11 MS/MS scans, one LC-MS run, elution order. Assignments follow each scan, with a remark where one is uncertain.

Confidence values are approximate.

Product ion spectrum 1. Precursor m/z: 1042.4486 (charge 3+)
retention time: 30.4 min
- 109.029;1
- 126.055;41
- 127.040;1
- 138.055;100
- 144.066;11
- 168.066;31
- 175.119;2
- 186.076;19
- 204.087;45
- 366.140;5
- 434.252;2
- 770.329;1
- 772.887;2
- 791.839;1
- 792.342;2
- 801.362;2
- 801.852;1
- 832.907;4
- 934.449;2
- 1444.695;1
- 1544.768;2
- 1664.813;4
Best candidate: no peptide assigned

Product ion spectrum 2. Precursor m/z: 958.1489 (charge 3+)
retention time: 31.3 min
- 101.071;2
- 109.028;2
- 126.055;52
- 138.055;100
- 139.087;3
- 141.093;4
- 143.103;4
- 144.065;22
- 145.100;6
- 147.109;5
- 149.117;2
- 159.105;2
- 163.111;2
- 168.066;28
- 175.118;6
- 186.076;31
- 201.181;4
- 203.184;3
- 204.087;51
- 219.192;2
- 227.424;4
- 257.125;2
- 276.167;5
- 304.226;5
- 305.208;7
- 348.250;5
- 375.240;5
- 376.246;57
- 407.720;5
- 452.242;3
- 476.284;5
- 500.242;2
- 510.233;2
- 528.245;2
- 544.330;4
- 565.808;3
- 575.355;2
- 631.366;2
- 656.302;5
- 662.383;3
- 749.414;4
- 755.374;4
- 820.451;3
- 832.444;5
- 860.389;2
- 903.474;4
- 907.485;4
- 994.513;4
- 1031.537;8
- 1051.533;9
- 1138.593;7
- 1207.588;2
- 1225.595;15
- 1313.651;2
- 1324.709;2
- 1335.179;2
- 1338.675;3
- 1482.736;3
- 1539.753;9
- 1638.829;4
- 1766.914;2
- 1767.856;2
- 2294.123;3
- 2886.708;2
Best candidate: [iTRAQ8plex]-APASGSGAQVGGSISSGSSASSVTVTR with O-linked sugar of composition HexNAc1 (+203.079 Da); the site is not settled
Chance of being right: 90%
Close rivals: nothing close
Fragment annotation: {"101.071": "immonium Q", "138.055": "oxonium HexNAc fragment", "144.065": "oxonium HexNAc fragment", "168.066": "oxonium HexNAc-2H2O", "175.118": "y_1", "186.076": "oxonium HexNAc-H2O", "204.087": "oxonium HexNAc", "257.125": "int GAQ", "276.167": "y_2", "348.250": "a_1", "375.240": "y_3", "376.246": "b_1", "476.284": "y_4", "544.330": "b_3", "575.355": "y_5", "631.366": "b_4", "662.383": "y_6", "749.414": "y_7", "820.451": "y_8", "832.444": "b_7", "903.474": "b_8", "907.485": "y_9", "994.513": "y_10", "1031.537": "b_9", "1051.533": "y_11", "1207.588": "y_13-H2O", "1225.595": "y_13", "1313.651": "b_13-H2O", "1335.179": "Y0^2+", "1338.675": "y_14", "1482.736": "y_16", "1539.753": "y_17", "1638.829": "y_18", "1766.914": "y_19", "2294.123": "y_26"}

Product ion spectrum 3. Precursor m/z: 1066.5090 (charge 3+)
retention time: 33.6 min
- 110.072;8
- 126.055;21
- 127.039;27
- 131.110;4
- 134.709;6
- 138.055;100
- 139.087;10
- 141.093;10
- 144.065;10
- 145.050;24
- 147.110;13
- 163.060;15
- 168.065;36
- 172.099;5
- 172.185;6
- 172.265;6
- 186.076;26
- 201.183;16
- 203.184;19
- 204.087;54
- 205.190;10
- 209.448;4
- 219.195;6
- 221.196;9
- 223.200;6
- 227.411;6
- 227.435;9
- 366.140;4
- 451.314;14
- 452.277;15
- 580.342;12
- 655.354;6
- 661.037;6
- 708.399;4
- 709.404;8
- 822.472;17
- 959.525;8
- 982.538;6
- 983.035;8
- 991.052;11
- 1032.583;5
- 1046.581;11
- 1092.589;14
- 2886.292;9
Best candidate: [iTRAQ8plex]-FQQN[Glycan:HexNAc2Hex5]ISHLEEK[iTRAQ8plex]
Chance of being right: 90%
Close rivals: nothing close
Fragment annotation: {"110.072": "immonium H", "138.055": "oxonium HexNAc fragment", "144.065": "oxonium HexNAc fragment", "168.065": "oxonium HexNAc-2H2O", "186.076": "oxonium HexNAc-H2O", "204.087": "oxonium HexNAc", "366.140": "oxonium HexHexNAc", "451.314": "y_1", "452.277": "b_1", "580.342": "b_2", "661.037": "Y0^3+", "708.399": "b_3", "709.404": "y_3", "991.052": "Y0^2+", "1046.581": "y_6", "1092.589": "Y1^2+"}

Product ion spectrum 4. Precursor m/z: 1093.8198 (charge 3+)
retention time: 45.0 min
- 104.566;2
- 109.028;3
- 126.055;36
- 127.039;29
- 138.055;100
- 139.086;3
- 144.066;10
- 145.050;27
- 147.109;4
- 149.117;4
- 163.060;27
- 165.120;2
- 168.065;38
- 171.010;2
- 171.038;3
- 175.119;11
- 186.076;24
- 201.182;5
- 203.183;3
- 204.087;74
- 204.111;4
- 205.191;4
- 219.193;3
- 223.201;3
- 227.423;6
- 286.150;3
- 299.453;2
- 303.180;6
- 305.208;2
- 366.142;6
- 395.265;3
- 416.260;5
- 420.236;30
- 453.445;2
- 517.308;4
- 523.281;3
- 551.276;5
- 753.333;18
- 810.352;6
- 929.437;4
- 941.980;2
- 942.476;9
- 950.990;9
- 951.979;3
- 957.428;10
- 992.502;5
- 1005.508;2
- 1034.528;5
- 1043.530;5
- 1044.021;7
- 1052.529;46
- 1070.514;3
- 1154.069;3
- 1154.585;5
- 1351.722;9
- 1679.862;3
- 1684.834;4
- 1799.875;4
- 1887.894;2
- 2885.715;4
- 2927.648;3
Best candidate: [iTRAQ8plex]-DMSDGFISN[Glycan:HexNAc2Hex6]LTIQR
Chance of being right: 90%
Close rivals: nothing close
Fragment annotation: {"138.055": "oxonium HexNAc fragment", "144.066": "oxonium HexNAc fragment", "168.065": "oxonium HexNAc-2H2O", "175.119": "y_1", "186.076": "oxonium HexNAc-H2O", "204.087": "oxonium HexNAc", "286.150": "y_2-NH3", "303.180": "y_2", "366.142": "oxonium HexHexNAc", "416.260": "y_3", "420.236": "b_1", "517.308": "y_4", "523.281": "a_2", "551.276": "b_2", "753.333": "b_4", "810.352": "b_5", "929.437": "a_6", "950.990": "Y0^2+", "957.428": "b_6", "1052.529": "Y1^2+", "1070.514": "b_7", "1154.069": "Y2^2+"}

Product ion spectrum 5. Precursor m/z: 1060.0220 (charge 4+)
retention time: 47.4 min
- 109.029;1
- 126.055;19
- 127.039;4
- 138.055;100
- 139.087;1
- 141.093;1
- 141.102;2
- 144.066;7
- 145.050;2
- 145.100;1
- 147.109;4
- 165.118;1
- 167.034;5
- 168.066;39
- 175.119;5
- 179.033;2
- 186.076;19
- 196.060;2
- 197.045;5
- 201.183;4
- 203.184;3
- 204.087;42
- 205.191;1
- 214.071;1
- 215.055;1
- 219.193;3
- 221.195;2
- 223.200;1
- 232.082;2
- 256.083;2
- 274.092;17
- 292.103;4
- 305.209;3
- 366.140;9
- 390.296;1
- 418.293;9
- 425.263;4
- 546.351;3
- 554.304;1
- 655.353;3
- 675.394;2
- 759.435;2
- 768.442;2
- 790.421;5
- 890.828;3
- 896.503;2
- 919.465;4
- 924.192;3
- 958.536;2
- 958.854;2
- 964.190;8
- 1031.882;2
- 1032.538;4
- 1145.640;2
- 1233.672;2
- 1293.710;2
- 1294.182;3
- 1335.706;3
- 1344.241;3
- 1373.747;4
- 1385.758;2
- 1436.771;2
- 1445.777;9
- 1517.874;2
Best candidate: [iTRAQ8plex]-IQEDEILLDK[iTRAQ8plex]N[Glycan:HexNAc3Hex4NeuAc1]ITEHIR with an M+1 precursor
Chance of being right: 90%
Close rivals: nothing close
Fragment annotation: {"138.055": "oxonium HexNAc fragment", "144.066": "oxonium HexNAc fragment", "168.066": "oxonium HexNAc-2H2O", "175.119": "y_1", "186.076": "oxonium HexNAc-H2O", "204.087": "oxonium HexNAc", "274.092": "oxonium NeuAc-H2O", "292.103": "oxonium NeuAc", "366.140": "oxonium HexHexNAc", "390.296": "a_1", "418.293": "b_1", "425.263": "y_3", "546.351": "b_2", "554.304": "y_4", "655.353": "y_5", "675.394": "b_3", "768.442": "y_6", "790.421": "b_4", "896.503": "Y0^3+", "919.465": "b_5", "964.190": "Y1^3+", "1031.882": "Y2^3+", "1032.538": "b_6", "1145.640": "b_7", "1344.241": "Y0^2+", "1373.747": "b_9", "1445.777": "Y1^2+"}

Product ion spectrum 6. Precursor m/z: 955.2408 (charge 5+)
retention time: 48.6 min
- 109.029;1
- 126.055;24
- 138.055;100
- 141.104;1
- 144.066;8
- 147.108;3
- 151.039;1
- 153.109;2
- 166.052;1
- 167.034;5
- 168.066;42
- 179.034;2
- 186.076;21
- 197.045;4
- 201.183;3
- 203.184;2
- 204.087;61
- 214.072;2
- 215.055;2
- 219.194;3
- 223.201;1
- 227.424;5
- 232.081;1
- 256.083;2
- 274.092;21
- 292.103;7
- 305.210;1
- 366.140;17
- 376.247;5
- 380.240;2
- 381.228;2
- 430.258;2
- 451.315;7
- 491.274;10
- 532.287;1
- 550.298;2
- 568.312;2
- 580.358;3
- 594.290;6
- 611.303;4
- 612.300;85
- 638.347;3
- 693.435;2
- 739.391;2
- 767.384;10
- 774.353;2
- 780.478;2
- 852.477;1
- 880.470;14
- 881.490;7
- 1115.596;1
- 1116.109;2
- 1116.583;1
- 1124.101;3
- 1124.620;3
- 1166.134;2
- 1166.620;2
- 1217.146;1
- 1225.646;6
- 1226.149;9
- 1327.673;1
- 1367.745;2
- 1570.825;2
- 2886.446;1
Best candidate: [iTRAQ8plex]-ADFELPQNFTSLEK[iTRAQ8plex] with an N-glycan of about 2524 Da, composition not settled, taking the precursor as the M+1 isotope peak
Chance of being right: 90%
Close rivals: nothing close
Fragment annotation: {"138.055": "oxonium HexNAc fragment", "144.066": "oxonium HexNAc fragment", "168.066": "oxonium HexNAc-2H2O", "186.076": "oxonium HexNAc-H2O", "204.087": "oxonium HexNAc", "305.210": "whole tag", "366.140": "oxonium HexHexNAc", "376.247": "b_1", "451.315": "y_1", "491.274": "b_2", "580.358": "y_2", "638.347": "b_3", "693.435": "y_3", "739.391": "a_4", "767.384": "b_4", "780.478": "y_4", "852.477": "a_5", "880.470": "b_5", "1124.101": "Y0^2+", "1124.620": "y_7-H2O", "1225.646": "Y1^2+", "1226.149": "Y1^2+ 13C", "1367.745": "y_9"}

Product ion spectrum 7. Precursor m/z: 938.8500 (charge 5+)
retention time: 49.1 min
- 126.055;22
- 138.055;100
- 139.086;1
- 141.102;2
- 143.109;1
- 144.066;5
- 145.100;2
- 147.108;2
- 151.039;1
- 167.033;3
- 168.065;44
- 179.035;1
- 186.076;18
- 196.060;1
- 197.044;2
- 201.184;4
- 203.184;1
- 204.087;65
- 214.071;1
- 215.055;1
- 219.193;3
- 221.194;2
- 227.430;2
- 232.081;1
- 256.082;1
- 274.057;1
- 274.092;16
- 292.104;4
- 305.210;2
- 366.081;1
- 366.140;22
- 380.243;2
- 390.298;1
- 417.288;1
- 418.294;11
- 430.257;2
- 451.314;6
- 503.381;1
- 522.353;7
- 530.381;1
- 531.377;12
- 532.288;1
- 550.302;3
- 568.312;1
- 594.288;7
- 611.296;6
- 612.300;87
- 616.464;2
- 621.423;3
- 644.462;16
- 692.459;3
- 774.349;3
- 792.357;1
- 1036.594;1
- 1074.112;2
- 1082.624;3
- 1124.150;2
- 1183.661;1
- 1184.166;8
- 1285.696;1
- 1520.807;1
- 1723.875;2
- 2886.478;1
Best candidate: [iTRAQ8plex]-LLLPSNWSQEAVAK[iTRAQ8plex] with an N-glycan of about 2524 Da, composition not settled, taking the precursor as the M+2 isotope peak
Chance of being right: 90%
Close rivals: nothing close
Fragment annotation: {"138.055": "oxonium HexNAc fragment", "144.066": "oxonium HexNAc fragment", "168.065": "oxonium HexNAc-2H2O", "186.076": "oxonium HexNAc-H2O", "204.087": "oxonium HexNAc", "305.210": "whole tag", "366.140": "oxonium HexHexNAc", "390.298": "a_1", "418.294": "b_1", "451.314": "y_1", "503.381": "a_2", "522.353": "y_2", "531.377": "b_2", "616.464": "a_3", "621.423": "y_3", "644.462": "b_3", "692.459": "y_4", "1036.594": "y_7", "1082.624": "Y0^2+", "1184.166": "Y1^2+", "1285.696": "Y2^2+", "1520.807": "y_11"}

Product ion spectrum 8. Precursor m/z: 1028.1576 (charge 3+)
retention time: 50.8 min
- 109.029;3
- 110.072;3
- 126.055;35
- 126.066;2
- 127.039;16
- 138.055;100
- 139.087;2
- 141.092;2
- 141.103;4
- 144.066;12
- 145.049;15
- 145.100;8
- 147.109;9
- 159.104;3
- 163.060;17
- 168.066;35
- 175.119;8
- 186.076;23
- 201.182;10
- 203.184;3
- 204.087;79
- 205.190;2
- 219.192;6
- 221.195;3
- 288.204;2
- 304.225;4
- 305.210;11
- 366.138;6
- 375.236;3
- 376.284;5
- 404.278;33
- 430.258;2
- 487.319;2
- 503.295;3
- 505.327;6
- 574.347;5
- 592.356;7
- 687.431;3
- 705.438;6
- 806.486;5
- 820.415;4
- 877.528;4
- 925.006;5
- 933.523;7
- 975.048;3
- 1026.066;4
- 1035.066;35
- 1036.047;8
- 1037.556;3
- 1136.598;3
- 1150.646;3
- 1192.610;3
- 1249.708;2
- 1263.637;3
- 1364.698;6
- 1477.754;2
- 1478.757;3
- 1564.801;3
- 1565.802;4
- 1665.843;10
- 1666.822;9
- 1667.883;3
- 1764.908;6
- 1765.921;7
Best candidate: [iTRAQ8plex]-VTSLTAC[Carbamidomethyl]LVN[Glycan:HexNAc2Hex5]QSLR
Chance of being right: 90%
Close rivals: nothing close
Fragment annotation: {"138.055": "oxonium HexNAc fragment", "144.066": "oxonium HexNAc fragment", "168.066": "oxonium HexNAc-2H2O", "175.119": "y_1", "186.076": "oxonium HexNAc-H2O", "204.087": "oxonium HexNAc", "288.204": "y_2", "305.210": "whole tag", "366.138": "oxonium HexHexNAc", "375.236": "y_3", "376.284": "a_1", "404.278": "b_1", "487.319": "b_2-H2O", "503.295": "y_4", "505.327": "b_2", "574.347": "b_3-H2O", "592.356": "b_3", "687.431": "b_4-H2O", "705.438": "b_4", "806.486": "b_5", "877.528": "b_6", "933.523": "Y0^2+", "1035.066": "Y1^2+", "1037.556": "b_7", "1136.598": "Y2^2+", "1150.646": "b_8", "1249.708": "b_9"}

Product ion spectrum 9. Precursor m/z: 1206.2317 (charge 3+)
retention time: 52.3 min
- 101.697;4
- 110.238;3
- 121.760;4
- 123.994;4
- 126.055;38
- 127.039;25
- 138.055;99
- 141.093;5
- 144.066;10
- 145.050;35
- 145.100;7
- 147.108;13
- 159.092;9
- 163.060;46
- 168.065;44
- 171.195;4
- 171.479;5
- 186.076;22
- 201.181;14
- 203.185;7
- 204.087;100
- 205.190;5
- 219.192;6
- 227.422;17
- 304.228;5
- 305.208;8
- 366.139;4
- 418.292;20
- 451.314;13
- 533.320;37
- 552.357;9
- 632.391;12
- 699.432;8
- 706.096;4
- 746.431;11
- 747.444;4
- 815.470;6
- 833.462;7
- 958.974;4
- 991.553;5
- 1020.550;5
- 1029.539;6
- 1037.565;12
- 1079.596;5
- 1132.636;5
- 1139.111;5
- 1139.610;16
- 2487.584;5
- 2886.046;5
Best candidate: [iTRAQ8plex]-IDVNSWIEN[Glycan:HexNAc2Hex7]FTK[iTRAQ8plex] with an M+2 precursor
Chance of being right: 90%
Close rivals: nothing close
Fragment annotation: {"138.055": "oxonium HexNAc fragment", "144.066": "oxonium HexNAc fragment", "159.092": "immonium W", "168.065": "oxonium HexNAc-2H2O", "186.076": "oxonium HexNAc-H2O", "204.087": "oxonium HexNAc", "366.139": "oxonium HexHexNAc", "418.292": "b_1", "451.314": "y_1", "533.320": "b_2", "552.357": "y_2", "632.391": "b_3", "699.432": "y_3", "746.431": "b_4", "833.462": "b_5", "1037.565": "Y0^2+", "1132.636": "b_7", "1139.111": "Y1^2+", "1139.610": "Y1^2+ 13C"}

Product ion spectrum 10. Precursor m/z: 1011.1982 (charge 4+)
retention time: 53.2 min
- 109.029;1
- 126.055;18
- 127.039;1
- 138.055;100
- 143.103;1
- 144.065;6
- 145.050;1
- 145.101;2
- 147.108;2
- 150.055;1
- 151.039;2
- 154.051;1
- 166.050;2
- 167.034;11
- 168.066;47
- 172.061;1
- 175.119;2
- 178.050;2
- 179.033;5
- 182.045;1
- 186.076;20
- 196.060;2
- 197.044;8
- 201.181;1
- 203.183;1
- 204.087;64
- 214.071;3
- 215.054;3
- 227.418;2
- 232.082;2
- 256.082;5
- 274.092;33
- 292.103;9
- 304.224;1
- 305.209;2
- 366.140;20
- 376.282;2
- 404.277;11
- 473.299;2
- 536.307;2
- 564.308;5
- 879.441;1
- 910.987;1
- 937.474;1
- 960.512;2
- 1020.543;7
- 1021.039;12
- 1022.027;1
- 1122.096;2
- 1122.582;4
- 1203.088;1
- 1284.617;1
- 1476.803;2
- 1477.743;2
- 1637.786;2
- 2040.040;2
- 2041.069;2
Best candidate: [iTRAQ8plex]-VC[Carbamidomethyl]PFAGILEN[Glycan:HexNAc4Hex5NeuAc2]GTVR
Chance of being right: 90%
Close rivals: nothing close
Fragment annotation: {"138.055": "oxonium HexNAc fragment", "144.065": "oxonium HexNAc fragment", "168.066": "oxonium HexNAc-2H2O", "175.119": "y_1", "186.076": "oxonium HexNAc-H2O", "204.087": "oxonium HexNAc", "274.092": "oxonium NeuAc-H2O", "292.103": "oxonium NeuAc", "366.140": "oxonium HexHexNAc", "376.282": "a_1", "404.277": "b_1", "536.307": "a_2", "564.308": "b_2", "1020.543": "Y1^2+", "1021.039": "Y1^2+ 13C", "1122.096": "Y2^2+", "1203.088": "Y3^2+", "2040.040": "Y1"}

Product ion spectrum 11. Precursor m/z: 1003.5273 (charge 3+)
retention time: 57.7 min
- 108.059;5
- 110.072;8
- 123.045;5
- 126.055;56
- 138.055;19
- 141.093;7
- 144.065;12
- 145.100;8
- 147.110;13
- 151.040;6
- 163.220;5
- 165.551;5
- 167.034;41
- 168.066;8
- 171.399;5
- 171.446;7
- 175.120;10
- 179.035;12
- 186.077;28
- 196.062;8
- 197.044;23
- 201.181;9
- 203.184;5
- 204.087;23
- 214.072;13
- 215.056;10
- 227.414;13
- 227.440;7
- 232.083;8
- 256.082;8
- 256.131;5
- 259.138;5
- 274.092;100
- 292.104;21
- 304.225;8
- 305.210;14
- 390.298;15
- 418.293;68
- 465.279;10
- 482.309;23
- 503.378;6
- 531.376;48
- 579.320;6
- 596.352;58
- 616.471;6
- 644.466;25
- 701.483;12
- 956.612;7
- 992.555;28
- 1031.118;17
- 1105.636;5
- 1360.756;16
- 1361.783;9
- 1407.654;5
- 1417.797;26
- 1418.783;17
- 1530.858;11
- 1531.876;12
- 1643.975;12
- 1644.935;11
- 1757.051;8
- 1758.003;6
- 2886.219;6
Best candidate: [iTRAQ8plex]-ILLGPGT[Glycan:O-HexNAc1Hex1NeuAc2]LPALDNPPIR
Chance of being right: 90%
Close rivals: nothing close
Fragment annotation: {"138.055": "oxonium HexNAc fragment", "144.065": "oxonium HexNAc fragment", "168.066": "oxonium HexNAc-2H2O", "175.120": "y_1", "186.077": "oxonium HexNAc-H2O", "204.087": "oxonium HexNAc", "256.131": "int PGT", "274.092": "oxonium NeuAc-H2O", "292.104": "oxonium NeuAc", "390.298": "a_1", "418.293": "b_1", "465.279": "y_4-NH3", "482.309": "y_4", "503.378": "a_2", "531.376": "b_2", "579.320": "y_5-NH3", "596.352": "y_5", "616.471": "a_3", "644.466": "b_3", "701.483": "b_4", "956.612": "b_7", "992.555": "y_9", "1031.118": "Y0^2+", "1105.636": "y_10", "1360.756": "y_13", "1417.797": "y_14", "1530.858": "y_15", "1643.975": "y_16"}

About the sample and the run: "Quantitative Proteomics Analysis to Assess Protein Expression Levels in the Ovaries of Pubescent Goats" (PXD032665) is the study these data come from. The sample comes from Capra hircus. Sample conditions: strain: Anhui white goat; material: ovary; itraq mix: prepubertal and pubertal ovaries. Enzyme: trypsin. Spectra were acquired on Q Exactive HF.